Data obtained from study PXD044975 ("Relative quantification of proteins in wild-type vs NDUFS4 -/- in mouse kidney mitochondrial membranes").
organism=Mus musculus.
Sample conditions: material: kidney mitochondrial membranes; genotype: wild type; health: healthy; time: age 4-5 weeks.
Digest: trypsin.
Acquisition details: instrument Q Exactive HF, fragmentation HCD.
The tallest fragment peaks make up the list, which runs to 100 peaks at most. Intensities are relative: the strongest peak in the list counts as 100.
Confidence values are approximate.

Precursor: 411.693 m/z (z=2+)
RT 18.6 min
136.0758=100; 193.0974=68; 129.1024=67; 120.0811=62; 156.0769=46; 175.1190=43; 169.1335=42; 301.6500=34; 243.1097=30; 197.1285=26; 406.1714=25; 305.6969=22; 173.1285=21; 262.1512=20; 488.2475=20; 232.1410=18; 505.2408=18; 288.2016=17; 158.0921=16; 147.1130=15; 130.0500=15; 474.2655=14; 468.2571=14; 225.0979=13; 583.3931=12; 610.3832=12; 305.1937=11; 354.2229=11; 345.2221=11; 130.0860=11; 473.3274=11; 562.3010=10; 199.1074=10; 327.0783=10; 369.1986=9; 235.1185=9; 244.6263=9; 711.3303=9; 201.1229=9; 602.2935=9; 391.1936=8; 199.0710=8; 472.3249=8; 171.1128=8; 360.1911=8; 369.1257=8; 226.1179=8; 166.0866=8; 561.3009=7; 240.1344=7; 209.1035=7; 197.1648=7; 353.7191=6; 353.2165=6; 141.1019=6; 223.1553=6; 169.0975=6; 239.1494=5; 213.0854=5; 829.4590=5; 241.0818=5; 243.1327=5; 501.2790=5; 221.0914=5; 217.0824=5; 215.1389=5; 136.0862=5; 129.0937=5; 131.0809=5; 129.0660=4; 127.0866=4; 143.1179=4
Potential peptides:
1) GYPVYSH (confidence 0.98)
Modified residues: none
Chemical formula: C39H51N9O11
Calculated monoisotopic mass: 821.3708 Da
Backbone bonds with an ion: 5 of 6
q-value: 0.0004
Protein: Glycine N-acyltransferase (Glyat, Q91XE0)
Protein's organism: Mus musculus
Precursor neutral mass: 821.371 Da
Order not fixed by the main ion series: G1-Y2
Fragment ions: immonium Y at 136.0758, a2 at 193.0974, y1 at 156.0769, y5++ at 301.6500, y2 at 243.1097, y3 at 406.1714, y4 at 505.2408, y2-H2O at 225.0979, y5 at 602.2935, internal YPV at 360.1911, b2 at 221.0914